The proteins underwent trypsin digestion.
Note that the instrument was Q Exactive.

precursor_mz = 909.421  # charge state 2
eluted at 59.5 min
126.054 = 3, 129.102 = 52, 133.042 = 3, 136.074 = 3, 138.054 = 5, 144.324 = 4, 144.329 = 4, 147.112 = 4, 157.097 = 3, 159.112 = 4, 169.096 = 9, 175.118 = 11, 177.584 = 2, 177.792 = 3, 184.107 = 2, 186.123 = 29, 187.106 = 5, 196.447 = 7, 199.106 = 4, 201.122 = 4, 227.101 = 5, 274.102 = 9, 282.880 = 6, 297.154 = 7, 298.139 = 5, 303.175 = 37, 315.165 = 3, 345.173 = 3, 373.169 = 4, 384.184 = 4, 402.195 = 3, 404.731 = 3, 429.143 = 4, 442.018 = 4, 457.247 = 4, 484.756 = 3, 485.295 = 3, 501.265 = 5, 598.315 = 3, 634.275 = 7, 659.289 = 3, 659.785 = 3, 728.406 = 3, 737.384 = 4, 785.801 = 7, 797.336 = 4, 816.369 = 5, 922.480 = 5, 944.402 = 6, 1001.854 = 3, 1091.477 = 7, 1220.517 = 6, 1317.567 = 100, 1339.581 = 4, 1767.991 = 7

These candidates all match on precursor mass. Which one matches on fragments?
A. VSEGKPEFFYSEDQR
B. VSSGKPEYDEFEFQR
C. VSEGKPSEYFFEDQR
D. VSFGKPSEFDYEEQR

Option: A; peptide: VSEGKPEFFYSEDQR. The b and y ions that match come to 14 for A, 4 for B, 10 for C and 4 for D.

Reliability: 0.99
Peak identities: 175.118 = y_1, 303.175 = y_2, 634.275 = y_5, 797.336 = y_6, 944.402 = y_7, 1091.477 = y_8, 1220.517 = y_9, 1317.567 = y_10, 659.289 = y_10++, 816.369 = y_13++, 187.106 = b_2, 373.169 = b_4, 501.265 = b_5, 598.315 = b_6, 169.096 = b_2-H2O, 298.139 = b_3-H2O, 159.112 = a_2, 345.173 = a_4, 186.123 = internal GK, 199.106 = internal PE-CO, 227.101 = internal PE, 274.102 = internal SEG, 297.154 = internal EGK-H2O, 315.165 = internal EGK, 402.195 = internal SEGK, 136.074 = immonium Y, 659.785 = y_10++ isotope